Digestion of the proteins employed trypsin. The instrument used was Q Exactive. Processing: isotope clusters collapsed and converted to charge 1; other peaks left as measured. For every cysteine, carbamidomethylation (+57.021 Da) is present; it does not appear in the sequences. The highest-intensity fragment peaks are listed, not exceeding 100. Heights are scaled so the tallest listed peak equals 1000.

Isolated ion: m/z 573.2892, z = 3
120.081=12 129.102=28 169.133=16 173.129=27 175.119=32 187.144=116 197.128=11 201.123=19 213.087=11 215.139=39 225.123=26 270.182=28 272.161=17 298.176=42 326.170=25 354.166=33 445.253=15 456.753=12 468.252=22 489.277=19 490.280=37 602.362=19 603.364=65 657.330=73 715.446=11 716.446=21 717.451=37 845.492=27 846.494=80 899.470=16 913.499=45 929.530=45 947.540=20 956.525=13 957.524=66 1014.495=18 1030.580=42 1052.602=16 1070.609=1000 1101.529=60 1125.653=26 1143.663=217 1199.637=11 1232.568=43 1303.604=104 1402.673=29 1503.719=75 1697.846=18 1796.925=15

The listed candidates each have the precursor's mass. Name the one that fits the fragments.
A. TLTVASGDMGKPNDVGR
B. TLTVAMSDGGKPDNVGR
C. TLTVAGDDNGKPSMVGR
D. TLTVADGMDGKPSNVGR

TLTVAMSDGGKPDNVGR, option B. b and y ions that find a matching peak: 7 for A, 11 for B, 6 for C and 7 for D.

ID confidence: secure
Fragment ions:
  175.119 y1+
  187.144 a2+
  197.128 b2-H2O+
  215.139 b2+
  272.161 int TVA
  298.176 b3-H2O+
  445.253 y4+
  657.330 y6+
  899.470 y9+
  1014.495 y10+
  1101.529 y11+
  1232.568 y12+
  1303.604 y13+
  1402.673 y14+
  1503.719 y15+